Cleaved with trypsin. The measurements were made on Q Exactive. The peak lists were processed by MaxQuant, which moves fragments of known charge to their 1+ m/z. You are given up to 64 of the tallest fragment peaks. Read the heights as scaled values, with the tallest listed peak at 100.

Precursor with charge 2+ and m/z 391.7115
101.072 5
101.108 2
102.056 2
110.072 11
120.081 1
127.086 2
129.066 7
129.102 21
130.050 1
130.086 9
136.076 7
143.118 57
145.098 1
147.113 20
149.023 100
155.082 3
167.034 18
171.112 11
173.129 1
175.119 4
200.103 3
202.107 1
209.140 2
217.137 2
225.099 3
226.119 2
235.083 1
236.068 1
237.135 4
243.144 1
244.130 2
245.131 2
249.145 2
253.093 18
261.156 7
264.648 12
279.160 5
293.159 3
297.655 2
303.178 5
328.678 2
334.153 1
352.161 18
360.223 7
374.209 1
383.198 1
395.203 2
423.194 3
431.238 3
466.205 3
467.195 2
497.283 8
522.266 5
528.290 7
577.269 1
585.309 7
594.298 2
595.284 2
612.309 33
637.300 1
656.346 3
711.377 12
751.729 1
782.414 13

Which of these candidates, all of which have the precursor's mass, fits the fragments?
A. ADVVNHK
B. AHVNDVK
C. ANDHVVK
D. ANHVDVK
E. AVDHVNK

Choice E (AVDHVNK). Matches among the b and y ions: 4 for A, 2 for B, 2 for C, 2 for D and 10 for E.

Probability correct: 0.99
Fragment ions:
y(1): 147.113
y(2): 261.156
y(3): 360.223
y(4): 497.283
y(4)^2: 249.145
y(5): 612.309
y(6): 711.377
b(2): 171.112
b(4): 423.194
b(5): 522.266
y(1)-H2O: 129.102
y(1)-NH3: 130.086
y(2)-H2O: 243.144
y(2)-NH3: 244.130
y(5)-H2O: 594.298
y(5)-NH3: 595.284
y(5)-H2O^2: 297.655
a(2): 143.118
a(4): 395.203
parent-NH3^2: 383.198
parent: 782.414
internal VDH: 352.161
internal DHVN: 466.205
imm(K): 101.108
imm(H): 110.072